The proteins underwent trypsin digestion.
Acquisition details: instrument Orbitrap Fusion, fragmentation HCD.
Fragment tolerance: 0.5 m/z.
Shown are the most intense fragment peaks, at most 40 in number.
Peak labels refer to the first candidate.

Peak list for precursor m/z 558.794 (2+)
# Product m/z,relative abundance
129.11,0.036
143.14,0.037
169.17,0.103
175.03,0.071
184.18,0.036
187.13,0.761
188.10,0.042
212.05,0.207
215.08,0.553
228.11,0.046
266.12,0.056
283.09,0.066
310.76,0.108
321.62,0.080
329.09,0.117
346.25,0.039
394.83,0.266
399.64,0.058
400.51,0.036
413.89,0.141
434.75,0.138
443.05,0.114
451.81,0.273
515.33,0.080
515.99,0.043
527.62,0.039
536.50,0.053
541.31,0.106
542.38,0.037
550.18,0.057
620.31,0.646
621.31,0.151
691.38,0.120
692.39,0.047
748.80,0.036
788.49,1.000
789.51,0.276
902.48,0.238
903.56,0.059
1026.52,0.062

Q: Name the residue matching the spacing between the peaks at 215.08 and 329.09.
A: The residue mass of asparagine (N) is 114.04, which matches the gap of 114.01.

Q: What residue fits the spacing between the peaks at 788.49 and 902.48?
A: The residue matching the gap of 113.99 is asparagine (N), residue mass 114.04.

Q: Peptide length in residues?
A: The peptide is 10 residues long.

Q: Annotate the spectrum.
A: y1 +R 175.03; y5 620.31; y5(2+) 310.76; y6 +A 691.38; y6(2+) 346.25; y7 +P 788.49; y7(2+) 394.83; y8 +N 902.48; y8(2+) 451.81; b2 +TL 215.08; b3 +N 329.09; a2 187.13; y5 M+1 621.31; y6 M+1 692.39; y7 M+1 789.51; y8 M+1 903.56

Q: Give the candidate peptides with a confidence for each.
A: TLNPAPNSFR, 99%

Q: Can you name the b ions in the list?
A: b2 and b3.